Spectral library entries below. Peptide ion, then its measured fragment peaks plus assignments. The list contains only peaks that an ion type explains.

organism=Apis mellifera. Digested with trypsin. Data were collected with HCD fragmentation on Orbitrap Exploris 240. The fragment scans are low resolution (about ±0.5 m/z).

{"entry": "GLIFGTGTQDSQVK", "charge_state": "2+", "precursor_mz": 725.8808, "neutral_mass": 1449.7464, "peaks": [[129.19,46.5,"y1-H2O"],[143.18,68.1,"a2"],[147.16,56.1,"y1"],[171.13,72.9,"b2"],[228.17,37.0,"y2-H2O"],[284.25,100.0,"b3"],[461.32,61.0,"y4"],[576.32,38.3,"y5"],[862.50,53.5,"y8"],[963.56,25.0,"y9"],[1020.62,94.4,"y10"],[1021.60,25.9,"y10 iso1"],[1167.67,55.6,"y11"],[1168.70,27.2,"y11 iso1"]]}
Certainty: almost certain

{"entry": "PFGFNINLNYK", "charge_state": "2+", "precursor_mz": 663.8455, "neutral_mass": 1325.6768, "peaks": [[120.11,48.7,"Imm-F"],[129.18,22.2,"y1-H2O"],[136.14,29.9,"Imm-Y"],[147.26,18.1,"y1"],[217.16,100.0,"a2"],[245.21,29.8,"b2"],[302.20,28.4,"b3"],[310.27,21.9,"y2"],[407.28,10.4,"y3-NH3"],[421.24,10.6,"a4"],[424.24,19.2,"y3"],[449.32,8.2,"b4"],[537.32,17.7,"y4"],[546.26,13.0,"b5-NH3"],[563.29,10.1,"b5"],[651.36,17.3,"y5"],[659.35,8.1,"b6-NH3"],[878.50,8.2,"y7"],[1082.60,17.2,"y9"],[1083.70,8.4,"y9 iso1"]]}
Certainty: almost certain

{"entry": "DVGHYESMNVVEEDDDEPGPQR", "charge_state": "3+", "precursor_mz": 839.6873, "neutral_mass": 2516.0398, "peaks": [[175.26,40.3,"y1"],[187.22,23.9,"a2"],[197.17,16.9,"b2-H2O"],[244.23,35.3,"a3"],[303.18,17.5,"y2"],[342.24,53.2,"y6++"],[381.19,24.6,"a4"],[383.24,30.4,"y3-NH3"],[400.31,17.0,"y3"],[409.15,18.7,"b4"],[457.30,27.4,"y4"],[554.32,100.0,"y5"],[555.23,27.7,"y5 iso1"],[579.38,20.3,"y10++"],[683.36,34.3,"y6"],[798.44,18.4,"y7"],[913.42,19.5,"y8"],[1028.57,23.6,"y9"],[1033.45,72.8,"b9"],[1034.43,30.8,"b9 iso1"],[1132.61,21.1,"b10"],[1157.61,22.1,"y10"],[1286.61,25.1,"y11"],[1287.61,19.8,"y11 iso1"]]}
Certainty: almost certain